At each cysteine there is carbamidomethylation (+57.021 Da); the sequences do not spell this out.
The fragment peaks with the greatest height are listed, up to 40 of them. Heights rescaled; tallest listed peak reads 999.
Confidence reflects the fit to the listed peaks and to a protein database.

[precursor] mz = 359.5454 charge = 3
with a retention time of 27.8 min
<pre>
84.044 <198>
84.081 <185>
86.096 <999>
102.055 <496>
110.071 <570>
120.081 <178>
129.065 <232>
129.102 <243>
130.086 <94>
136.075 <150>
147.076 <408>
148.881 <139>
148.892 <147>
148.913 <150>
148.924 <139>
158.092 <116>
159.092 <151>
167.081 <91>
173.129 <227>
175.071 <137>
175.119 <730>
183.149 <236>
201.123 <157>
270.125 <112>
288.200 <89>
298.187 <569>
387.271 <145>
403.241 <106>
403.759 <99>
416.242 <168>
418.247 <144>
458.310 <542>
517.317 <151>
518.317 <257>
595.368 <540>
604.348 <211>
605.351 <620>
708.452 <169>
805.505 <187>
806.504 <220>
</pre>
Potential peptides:
  SSPPIHAVLR	very strong
Modified residues: none | Formula: C48H81N15O13 | Calculated mass: 1075.6138 Da | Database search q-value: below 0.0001 | Protein's organism: Toxoplasma gondii | Measured neutral mass: 1075.614 Da | Order not fixed by the main ion series: none
Peaks accounted for:
<pre>
84.044 <198> [none]
84.081 <185> [none]
86.096 <999> [imm. L/I]
102.055 <496> [none]
110.071 <570> [imm. H]
120.081 <178> [none]
129.065 <232> [none]
129.102 <243> [none]
130.086 <94> [none]
136.075 <150> [none]
147.076 <408> [a2]
148.881 <139> [none]
148.892 <147> [none]
148.913 <150> [none]
148.924 <139> [none]
158.092 <116> [y1-NH3]
159.092 <151> [none]
167.081 <91> [none]
173.129 <227> [none]
175.071 <137> [b2]
175.119 <730> [y1]
183.149 <236> [none]
201.123 <157> [none]
270.125 <112> [none]
288.200 <89> [y2]
298.187 <569> [y5 2+]
387.271 <145> [y3]
403.241 <106> [none]
403.759 <99> [none]
416.242 <168> [none]
418.247 <144> [none]
458.310 <542> [y4]
517.317 <151> [none]
518.317 <257> [none]
595.368 <540> [y5]
604.348 <211> [none]
605.351 <620> [none]
708.452 <169> [y6]
805.505 <187> [y7]
806.504 <220> [none]
</pre>

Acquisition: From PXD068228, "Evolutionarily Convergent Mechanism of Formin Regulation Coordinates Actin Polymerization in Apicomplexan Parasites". Sample: Toxoplasma gondii ME49. Sample details: strain: ME49; extract: in-gel tryptic digest. Digestion was done with trypsin. Instrument used: Orbitrap Eclipse.